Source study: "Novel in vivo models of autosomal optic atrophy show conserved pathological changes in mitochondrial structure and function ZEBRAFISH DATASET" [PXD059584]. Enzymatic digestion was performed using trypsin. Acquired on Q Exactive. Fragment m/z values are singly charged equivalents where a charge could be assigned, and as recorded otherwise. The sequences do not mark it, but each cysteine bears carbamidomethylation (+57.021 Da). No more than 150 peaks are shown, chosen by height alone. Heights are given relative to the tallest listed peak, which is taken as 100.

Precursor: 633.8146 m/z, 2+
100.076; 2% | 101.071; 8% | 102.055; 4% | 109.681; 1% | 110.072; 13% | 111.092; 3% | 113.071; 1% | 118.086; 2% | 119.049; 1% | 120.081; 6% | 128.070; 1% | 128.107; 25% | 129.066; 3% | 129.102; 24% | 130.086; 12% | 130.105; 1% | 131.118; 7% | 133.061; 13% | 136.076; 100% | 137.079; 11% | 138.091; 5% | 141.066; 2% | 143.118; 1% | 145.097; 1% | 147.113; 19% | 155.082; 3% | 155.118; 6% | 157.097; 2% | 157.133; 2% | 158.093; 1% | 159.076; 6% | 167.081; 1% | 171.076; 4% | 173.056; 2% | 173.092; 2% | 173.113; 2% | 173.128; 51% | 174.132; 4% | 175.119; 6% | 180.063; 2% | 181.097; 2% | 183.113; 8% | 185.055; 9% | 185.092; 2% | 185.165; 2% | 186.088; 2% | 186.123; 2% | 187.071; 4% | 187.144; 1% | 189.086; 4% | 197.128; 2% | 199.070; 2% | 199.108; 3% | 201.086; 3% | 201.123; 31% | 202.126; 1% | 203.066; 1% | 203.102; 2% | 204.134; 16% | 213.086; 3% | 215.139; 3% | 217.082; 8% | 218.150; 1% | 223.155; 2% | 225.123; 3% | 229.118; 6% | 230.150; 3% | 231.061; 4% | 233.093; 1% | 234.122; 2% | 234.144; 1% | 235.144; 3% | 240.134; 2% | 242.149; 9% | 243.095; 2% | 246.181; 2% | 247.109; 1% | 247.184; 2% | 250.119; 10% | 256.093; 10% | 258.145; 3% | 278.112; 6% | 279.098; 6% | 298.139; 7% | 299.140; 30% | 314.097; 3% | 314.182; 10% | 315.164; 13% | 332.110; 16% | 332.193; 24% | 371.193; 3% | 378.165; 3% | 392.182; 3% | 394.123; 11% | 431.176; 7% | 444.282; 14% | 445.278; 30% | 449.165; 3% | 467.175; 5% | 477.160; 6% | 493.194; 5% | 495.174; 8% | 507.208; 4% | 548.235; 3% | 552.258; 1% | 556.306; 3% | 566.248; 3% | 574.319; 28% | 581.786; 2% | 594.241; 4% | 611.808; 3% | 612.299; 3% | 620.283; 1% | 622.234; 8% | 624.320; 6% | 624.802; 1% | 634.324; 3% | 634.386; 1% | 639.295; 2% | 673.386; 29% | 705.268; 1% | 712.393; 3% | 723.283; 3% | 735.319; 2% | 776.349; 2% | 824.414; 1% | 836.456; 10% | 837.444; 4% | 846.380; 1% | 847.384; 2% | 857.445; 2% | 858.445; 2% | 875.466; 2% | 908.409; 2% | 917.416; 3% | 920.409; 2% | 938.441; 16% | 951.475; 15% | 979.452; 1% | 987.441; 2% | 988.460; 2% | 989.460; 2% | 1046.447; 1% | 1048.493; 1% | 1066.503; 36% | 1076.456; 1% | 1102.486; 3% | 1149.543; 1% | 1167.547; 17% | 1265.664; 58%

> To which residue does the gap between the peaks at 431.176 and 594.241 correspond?
The distance between the peaks is 163.065, which fits the residue mass of tyrosine (Y), 163.063.

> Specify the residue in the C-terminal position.
Lysine, written K.

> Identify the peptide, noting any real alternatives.
#1 VTDDYVEIQGK | 99%

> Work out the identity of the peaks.
  136.076 Y immonium
  173.128 a2
  1066.503 y9
  201.123 b2
  445.278 y4
  673.386 y6
  574.319 y5
  129.102 y1-H2O
  332.193 y3
  147.113 y1
  1167.547 y10
  204.134 y2
  332.110 internal-TDD
  951.475 y8
  315.164 y3-NH3
  130.086 y1-NH3
  137.079 Y immonium isotope
  394.123 internal-DDY
  836.456 y7
  314.182 y3-H2O
  242.149 internal-IQ
  101.071 Q immonium
  183.113 b2-H2O
  495.174 internal-TDDY
  217.082 internal-TD
  431.176 b4
  298.139 b3-H2O
  229.118 internal-VE
  279.098 internal-DY
  493.194 internal-DDYV
  507.208 internal-DYVE
  102.055 E immonium
  594.241 b5
  189.086 internal-TD-CO
  231.061 internal-DD
  174.132 a2 isotope
  392.182 internal-YVE
  314.097 internal-TDD-H2O
  917.416 b8-H2O
  371.193 internal-EIQ
  566.248 a5
  378.165 internal-DYV
  556.306 y5-H2O
  186.123 y2-H2O
  186.088 internal-QG
  199.070 internal-TD-H2O
  1048.493 y9-H2O
  624.802 precursor-H2O++
  1149.543 y10-H2O
  130.105 y1-H2O isotope
  202.126 b2 isotope
  158.093 internal-QG-CO
  203.066 internal-DD-CO